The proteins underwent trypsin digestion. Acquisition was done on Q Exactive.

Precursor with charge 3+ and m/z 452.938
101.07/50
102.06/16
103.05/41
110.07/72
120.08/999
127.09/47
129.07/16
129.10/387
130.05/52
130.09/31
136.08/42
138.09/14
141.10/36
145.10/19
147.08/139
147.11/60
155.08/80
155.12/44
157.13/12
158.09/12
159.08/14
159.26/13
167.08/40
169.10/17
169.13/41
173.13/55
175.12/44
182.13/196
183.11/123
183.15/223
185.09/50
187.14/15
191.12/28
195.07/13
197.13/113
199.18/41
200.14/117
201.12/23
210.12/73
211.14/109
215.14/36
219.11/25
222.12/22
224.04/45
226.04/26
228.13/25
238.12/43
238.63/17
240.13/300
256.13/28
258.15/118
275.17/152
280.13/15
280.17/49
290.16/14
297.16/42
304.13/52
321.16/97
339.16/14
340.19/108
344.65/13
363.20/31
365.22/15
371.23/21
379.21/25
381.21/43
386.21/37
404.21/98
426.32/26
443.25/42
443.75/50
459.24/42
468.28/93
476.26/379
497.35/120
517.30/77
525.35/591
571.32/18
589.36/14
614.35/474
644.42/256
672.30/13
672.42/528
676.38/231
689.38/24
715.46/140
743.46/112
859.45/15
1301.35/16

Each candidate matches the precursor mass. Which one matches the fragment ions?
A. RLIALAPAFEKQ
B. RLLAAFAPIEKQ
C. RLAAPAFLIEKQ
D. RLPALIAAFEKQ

Option: B; peptide: RLLAAFAPIEKQ.

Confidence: secure, 99%
What each peak is: 147.08 is y1 | 275.17 is y2 | 404.21 is y3 | 517.30 is y4 | 614.35 is y5 | 525.35 is b5 | 672.42 is b6 | 743.46 is b7 | 129.07 is y1-H2O | 130.05 is y1-NH3 | 258.15 is y2-NH3 | 386.21 is y3-H2O | 443.25 is y8-H2O²⁺ | 127.09 is b2-NH3²⁺ | 497.35 is a5 | 644.42 is a6 | 715.46 is a7 | 141.10 is internal AP-CO | 169.10 is internal AP | 183.15 is internal PI-CO | 191.12 is internal AF-CO | 211.14 is internal PI | 219.11 is internal AF | 340.19 is internal PIE | 371.23 is internal IEK | 468.28 is internal PIEK | 101.07 is imm. Q | 102.06 is imm. E | 120.08 is imm. F